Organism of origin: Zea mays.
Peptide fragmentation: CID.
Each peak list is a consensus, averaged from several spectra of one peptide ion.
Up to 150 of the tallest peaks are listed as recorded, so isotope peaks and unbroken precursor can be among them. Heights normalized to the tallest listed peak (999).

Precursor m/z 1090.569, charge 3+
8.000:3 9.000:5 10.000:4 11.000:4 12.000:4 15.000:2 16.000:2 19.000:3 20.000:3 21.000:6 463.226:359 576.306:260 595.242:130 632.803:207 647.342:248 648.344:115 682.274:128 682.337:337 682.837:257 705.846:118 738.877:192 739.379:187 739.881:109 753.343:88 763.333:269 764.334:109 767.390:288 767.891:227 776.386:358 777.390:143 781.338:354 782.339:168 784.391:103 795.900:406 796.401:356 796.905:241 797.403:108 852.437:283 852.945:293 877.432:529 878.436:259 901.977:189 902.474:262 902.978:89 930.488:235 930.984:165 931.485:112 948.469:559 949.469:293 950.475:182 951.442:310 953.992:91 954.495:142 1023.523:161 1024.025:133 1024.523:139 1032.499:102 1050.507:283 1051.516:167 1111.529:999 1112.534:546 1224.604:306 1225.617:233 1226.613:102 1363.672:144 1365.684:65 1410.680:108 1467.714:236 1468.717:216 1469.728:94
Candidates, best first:
1. AFFGGDSVGLVDVVLGGLVGWLYATEAIC[Carbamidomethyl]GVK (secure, 99%)
Theoretical neutral mass: 3268.6842 Da; Bonds covered: 16 of 31; Order not shown by the fragments: A1-D6, G9-L10, D12-V14, L15-V19, C29-K32
Peak assignments: 463.23: y4, 576.31: y5, 647.34: y6, 776.39: y7, 877.43: y8, 948.47: y9, 1111.53: y10, 1224.60: y11, 1410.68: y12, 705.85: y12^2, 1467.71: y13, 953.99: y18^2, 595.24: b6, 682.27: b7, 781.34: b8, 951.44: b10, 1050.51: b11, 1363.67: b14, 763.33: b8-H2O, 1032.50: b11-H2O, 753.34: a8, 648.34: y6 13C, 764.33: b8-H2O 13C, 777.39: y7 13C, 782.34: b8 13C, 878.44: y8 13C, 949.47: y9 13C, 950.48: y9 13C2, 954.50: y18^2 13C, 1051.52: b11 13C, 1112.53: y10 13C, 1225.62: y11 13C, 1226.61: y11 13C2, 1468.72: y13 13C, 1469.73: y13 13C2